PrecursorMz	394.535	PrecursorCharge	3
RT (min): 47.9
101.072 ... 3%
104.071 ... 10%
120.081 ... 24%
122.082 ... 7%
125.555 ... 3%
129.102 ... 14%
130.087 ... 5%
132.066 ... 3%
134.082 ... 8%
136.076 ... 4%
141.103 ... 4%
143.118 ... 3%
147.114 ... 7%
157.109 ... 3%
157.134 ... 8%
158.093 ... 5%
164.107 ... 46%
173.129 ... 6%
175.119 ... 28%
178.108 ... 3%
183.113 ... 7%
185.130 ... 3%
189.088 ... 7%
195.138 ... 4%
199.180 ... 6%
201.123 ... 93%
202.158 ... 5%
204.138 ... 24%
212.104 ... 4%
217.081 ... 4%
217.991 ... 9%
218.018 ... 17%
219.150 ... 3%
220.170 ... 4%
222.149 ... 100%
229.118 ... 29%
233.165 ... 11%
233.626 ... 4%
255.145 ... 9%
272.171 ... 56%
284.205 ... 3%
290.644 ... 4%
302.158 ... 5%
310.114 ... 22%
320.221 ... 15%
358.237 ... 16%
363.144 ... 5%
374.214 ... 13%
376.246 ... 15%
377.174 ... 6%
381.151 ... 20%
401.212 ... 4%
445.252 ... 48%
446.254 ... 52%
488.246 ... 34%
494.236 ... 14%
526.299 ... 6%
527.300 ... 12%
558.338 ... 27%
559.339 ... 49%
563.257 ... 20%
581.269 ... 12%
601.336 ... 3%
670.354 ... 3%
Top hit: DH[Carbamidomethyl]AISLSEPR 55% / [Carbamidomethyl]-DHAISLSEPR 15% / D[Carbamidomethyl]HAISLSEPR 5% / something else 25%
Fragment annotation for the first candidate:
272.171,y2
488.246,y4
175.119,y1
310.114,b2
381.151,b3
563.257,b5-H2O
494.236,b4
581.269,b5
255.145,y2-NH3
158.093,y1-NH3
363.144,b3-H2O
401.212,y3
601.336,y5
670.354,y6-H2O
157.109,y1-H2O

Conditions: This one is from Homo sapiens. Experimental condition: material: induced regulatory CD4+ T cells; treatment: UV crosslinking; extract: oligo-dT RNA interactome capture eluate, RNase treated. Proteins were digested with trypsin. Fragmentation: HCD; instrument: Q Exactive HF.